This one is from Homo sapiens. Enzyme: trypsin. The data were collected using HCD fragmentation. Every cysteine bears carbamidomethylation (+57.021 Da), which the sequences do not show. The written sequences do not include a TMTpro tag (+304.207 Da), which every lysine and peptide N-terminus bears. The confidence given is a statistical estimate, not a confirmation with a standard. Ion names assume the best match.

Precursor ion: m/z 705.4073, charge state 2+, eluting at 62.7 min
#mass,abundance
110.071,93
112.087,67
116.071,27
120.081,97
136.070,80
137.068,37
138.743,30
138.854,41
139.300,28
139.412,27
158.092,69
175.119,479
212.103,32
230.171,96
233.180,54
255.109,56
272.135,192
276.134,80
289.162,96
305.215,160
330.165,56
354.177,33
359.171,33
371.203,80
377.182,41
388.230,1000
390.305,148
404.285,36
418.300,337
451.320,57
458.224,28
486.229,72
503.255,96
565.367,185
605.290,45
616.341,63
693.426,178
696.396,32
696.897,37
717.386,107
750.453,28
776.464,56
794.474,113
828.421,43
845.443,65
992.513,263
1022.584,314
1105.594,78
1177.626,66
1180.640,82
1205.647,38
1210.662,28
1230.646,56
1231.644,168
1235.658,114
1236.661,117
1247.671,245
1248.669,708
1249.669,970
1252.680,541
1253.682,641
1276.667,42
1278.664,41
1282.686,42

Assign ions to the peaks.
y1 +R at 175.119 | y2 +N at 289.162 | y3 +V at 388.230 | y4 +D at 503.255 | y5 +L at 616.341 | y6 +T at 717.386 | y7 +Q at 845.443 | y8 +F at 992.513 | b1 +L at 418.300 | b2 +F at 565.367 | b3 +Q at 693.426 | b4 +T at 794.474 | b6 +LD at 1022.584 | y1-NH3 at 158.092 | y2-NH3 at 272.135 | y3-NH3 at 371.203 | y4-NH3 at 486.229 | y7-NH3 at 828.421 | b4-H2O at 776.464 | a1 at 390.305 | precursor-H2O++ at 696.396 | precursor-NH3++ at 696.897 | int. FQ at 276.134 | int. TLD at 330.165 | int. FQT-H2O at 359.171 | int. FQT at 377.182 | int. QTLD at 458.224 | immonium R-NH3 at 112.087 | immonium F at 120.081 | whole tag at 305.215

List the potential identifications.
LFQTLDVNR (0.99)

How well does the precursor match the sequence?
+0.1 ppm, based on a calculated m/z of 705.4072.

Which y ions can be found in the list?
y1, y2, y3, y4, y5, y6, y7 and y8.

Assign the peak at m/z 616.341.
The peak at m/z 616.341 is assigned to y5, which represents the last 5 residues (LDVNR), charge 1+.